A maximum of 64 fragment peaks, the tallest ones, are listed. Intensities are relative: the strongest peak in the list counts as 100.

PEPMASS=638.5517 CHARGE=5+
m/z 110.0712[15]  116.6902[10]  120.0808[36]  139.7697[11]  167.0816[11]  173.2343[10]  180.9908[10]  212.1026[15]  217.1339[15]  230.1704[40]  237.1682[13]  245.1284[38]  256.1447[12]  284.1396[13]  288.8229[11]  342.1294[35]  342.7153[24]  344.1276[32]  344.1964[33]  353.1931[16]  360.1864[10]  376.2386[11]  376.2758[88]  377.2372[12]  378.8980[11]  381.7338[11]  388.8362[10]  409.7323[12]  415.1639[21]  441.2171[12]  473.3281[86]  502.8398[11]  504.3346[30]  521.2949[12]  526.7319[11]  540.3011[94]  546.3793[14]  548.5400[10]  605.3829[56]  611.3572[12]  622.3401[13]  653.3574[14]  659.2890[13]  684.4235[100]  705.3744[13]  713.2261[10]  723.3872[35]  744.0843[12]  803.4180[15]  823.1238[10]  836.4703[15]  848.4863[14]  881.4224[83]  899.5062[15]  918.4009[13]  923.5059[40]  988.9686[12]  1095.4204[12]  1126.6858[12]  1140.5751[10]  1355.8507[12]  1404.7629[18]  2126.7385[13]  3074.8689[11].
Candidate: (+229.16)-SFGTTISPWVVPMDALMPFVVPNPK(+229.16) (90%)
Modified residues: a TMT 6/10/11-plex tag on the N-terminus and a TMT 6/10/11-plex tag on K25 | Elemental formula: C145[13C]8H236N30[15N]2O37S2 | Bond coverage: 10 of 24 | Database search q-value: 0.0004 | Neutral mass: 3187.722 Da | Order not fixed by the main ion series: S1-G3, P8-V11, P12-M17, P18-V21, P22-N23
Matched peaks: 376.2758 [y1]; 473.3281 [y2]; 237.1682 [y2++]; 684.4235 [y4]; 342.7153 [y4++]; 1126.6858 [y8]; 521.2949 [b3]; 622.3401 [b4]; 723.3872 [b5]; 836.4703 [b6]; 923.5059 [b7]; 1404.7629 [b11]; 705.3744 [b5-H2O]; 344.1276 [int(PMD)]; 344.1964 [int(PFV)]; 415.1639 [int(PMDA)]; 659.2890 [int(PMDALM)]; 120.0808 [Imm-F]; 230.1704 [intact tag]

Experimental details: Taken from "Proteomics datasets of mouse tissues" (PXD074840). The sample was sourced from Mus musculus. Sample details: strain: C57BL/6N; sex: male and female mixed in TMT set. Peptides were generated by digestion with trypsin. Precursors were fragmented using HCD; instrument: Orbitrap Exploris 240.